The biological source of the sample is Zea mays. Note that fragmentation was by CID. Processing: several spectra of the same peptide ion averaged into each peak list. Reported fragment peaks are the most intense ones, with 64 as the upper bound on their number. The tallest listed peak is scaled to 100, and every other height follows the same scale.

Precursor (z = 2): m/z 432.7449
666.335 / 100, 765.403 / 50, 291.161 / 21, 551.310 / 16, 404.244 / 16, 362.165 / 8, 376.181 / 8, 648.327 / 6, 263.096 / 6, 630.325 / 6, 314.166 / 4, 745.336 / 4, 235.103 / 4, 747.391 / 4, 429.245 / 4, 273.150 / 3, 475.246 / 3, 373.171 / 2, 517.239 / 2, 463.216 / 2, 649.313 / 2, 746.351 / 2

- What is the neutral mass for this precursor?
  The calculation (m/z − 1.00728) × 2 returns 863.475 Da.

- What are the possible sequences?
  VVDFISGK (very strong, 99%)

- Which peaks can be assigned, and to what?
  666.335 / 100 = y6, 765.403 / 50 = y7, 291.161 / 21 = y3, 551.310 / 16 = y5, 404.244 / 16 = y4, 362.165 / 8 = int VDF, 376.181 / 8 = int DFI, 648.327 / 6 = y6-H2O, 263.096 / 6 = int DF, 630.325 / 6 = ?, 314.166 / 4 = b3, 745.336 / 4 = ?, 235.103 / 4 = int DF-CO, 747.391 / 4 = y7-H2O, 429.245 / 4 = ?, 273.150 / 3 = y3-H2O, 475.246 / 3 = int VDFI, 373.171 / 2 = ?, 517.239 / 2 = ?, 463.216 / 2 = int DFIS, 649.313 / 2 = y6-NH3, 746.351 / 2 = ?

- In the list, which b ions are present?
  b3.

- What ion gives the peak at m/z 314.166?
  mz=314.166; ion=b3; description=the first 3 residues (VVD), charge 1+